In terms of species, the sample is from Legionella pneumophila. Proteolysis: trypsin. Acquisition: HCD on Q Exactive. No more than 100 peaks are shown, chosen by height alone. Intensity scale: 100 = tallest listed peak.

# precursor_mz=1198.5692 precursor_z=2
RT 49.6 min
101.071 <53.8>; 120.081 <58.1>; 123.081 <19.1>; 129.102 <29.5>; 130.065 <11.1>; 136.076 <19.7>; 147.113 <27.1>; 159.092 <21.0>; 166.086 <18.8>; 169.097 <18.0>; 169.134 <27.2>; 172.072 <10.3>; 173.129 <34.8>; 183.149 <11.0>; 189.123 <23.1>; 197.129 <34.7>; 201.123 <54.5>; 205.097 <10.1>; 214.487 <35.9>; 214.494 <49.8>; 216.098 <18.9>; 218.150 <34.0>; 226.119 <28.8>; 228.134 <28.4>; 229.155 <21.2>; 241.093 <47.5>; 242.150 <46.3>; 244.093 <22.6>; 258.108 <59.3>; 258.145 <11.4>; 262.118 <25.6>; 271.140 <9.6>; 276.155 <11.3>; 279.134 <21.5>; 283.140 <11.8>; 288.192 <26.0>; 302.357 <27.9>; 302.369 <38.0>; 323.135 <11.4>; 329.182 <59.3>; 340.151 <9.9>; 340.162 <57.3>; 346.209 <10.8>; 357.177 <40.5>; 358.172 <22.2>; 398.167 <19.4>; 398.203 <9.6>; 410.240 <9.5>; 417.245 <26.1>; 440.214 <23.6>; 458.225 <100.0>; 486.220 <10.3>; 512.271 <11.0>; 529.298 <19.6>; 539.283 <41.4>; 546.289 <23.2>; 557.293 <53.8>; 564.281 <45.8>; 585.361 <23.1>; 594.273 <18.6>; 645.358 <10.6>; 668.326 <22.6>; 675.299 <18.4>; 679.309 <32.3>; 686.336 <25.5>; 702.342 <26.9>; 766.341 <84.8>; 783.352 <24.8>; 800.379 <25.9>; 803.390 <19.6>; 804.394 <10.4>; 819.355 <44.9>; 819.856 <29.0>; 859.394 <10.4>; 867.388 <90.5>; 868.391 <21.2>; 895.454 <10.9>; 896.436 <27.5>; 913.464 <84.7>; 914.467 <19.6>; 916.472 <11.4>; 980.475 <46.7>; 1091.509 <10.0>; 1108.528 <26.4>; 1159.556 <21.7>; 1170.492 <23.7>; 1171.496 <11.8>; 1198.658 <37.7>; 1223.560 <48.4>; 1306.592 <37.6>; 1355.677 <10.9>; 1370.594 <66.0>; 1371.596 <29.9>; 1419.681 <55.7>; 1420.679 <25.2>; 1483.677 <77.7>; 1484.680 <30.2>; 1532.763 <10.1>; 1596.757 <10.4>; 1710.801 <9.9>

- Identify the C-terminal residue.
  K, that is, lysine.

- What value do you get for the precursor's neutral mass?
  The value is 2395.124 Da, the product of (m/z − 1.00728) and 2.

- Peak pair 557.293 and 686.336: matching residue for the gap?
  With a residue mass of 129.043, glutamate (E) matches the gap of 129.043.

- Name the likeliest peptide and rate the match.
  SLQEVENIIM(+15.99)DQLTSDM(+15.99)AQAK
ID confidence: near certain, 99%

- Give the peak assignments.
  y1 147.113
y2 218.150
y3 346.209
y4 417.245
y5 564.281
y6 679.309
y7 766.341
y8 867.388
y9 980.475
y10 1108.528
y11 1223.560
y12 1370.594
y13 1483.677
y14 1596.757
y15 1710.801
b2 201.123
b3 329.182
b4 458.225
b5 557.293
b6 686.336
b7 800.379
b8 913.464
y1-H2O 129.102
y7-CH4SO 702.342
y8-CH4SO 803.390
y9-CH4SO 916.472
y10-NH3 1091.509
y11-CH4SO 1159.556
y12-CH4SO 1306.592
y13-CH4SO 1419.681
y14-CH4SO 1532.763
b4-H2O 440.214
b5-H2O 539.283
b6-H2O 668.326
b7-NH3 783.352
b8-H2O 895.454
b8-NH3 896.436
a2 173.129
a5 529.298
EN-CO internal 216.098
NI internal 228.134
LQ internal 242.150
EN internal 244.093
QE internal 258.108
AQA internal 271.140
QEV internal 357.177
QEVE internal 486.220
immonium Q 101.071
y8-CH4SO isotope 804.394
y8 isotope 868.391
b8 isotope 914.467
y12 isotope 1371.596
y13-CH4SO isotope 1420.679
y13 isotope 1484.680

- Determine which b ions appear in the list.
  b2, b3, b4, b5, b6, b7 and b8.